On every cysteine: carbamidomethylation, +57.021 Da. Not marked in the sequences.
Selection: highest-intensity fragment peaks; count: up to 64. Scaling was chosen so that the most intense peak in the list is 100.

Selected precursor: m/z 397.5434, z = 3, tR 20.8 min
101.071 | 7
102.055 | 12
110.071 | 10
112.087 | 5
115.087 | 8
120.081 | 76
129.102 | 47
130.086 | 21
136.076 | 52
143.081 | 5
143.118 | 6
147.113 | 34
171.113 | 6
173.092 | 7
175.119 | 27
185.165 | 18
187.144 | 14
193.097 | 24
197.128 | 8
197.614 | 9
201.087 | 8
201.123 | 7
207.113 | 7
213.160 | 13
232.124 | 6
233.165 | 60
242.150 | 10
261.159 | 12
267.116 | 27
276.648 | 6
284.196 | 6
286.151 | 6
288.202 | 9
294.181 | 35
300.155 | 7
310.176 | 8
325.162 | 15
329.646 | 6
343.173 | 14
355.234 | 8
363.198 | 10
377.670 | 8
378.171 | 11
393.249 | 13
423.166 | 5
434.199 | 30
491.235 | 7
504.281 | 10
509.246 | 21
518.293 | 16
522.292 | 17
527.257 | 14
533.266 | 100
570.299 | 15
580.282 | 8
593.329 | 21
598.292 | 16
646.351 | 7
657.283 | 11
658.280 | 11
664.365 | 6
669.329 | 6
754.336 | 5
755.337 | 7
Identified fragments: 102.055 (a1+) | 112.087 (immonium R-NH3) | 120.081 (immonium F) | 129.102 (y1-H2O+) | 130.086 (y1-NH3+) | 147.113 (y1+) | 197.128 (y3++) | 286.151 (b2+) | 294.181 (y2+) | 300.155 (int AEV) | 325.162 (b3-H2O+) | 343.173 (b3+) | 393.249 (y3+) | 504.281 (y4-H2O+) | 509.246 (b5-H2O+) | 522.292 (y4+) | 527.257 (b5+) | 570.299 (a6+) | 580.282 (b6-H2O+) | 593.329 (y5+) | 598.292 (b6+) | 646.351 (y6-H2O+) | 664.365 (y6+) | 669.329 (b7+)
ID: ERGPSAAEVFK (0.99)
Chemical formula: C52H83N15O17; Calculated monoisotopic mass: 1189.6091 Da; Error: -0.6 ppm; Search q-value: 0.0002; Neutral mass: 1189.608 Da; Residues the ladder does not order: E1-R2, P4-S5

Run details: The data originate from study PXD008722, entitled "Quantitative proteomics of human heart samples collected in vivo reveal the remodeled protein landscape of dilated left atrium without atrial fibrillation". The sample was taken from Homo sapiens. Sample details: material: right atrium biopsy; clinical group: mitral valve regurgitation; fraction: 12. Proteins were proteolysed with trypsin. Fragmentation: HCD; instrument: Q Exactive.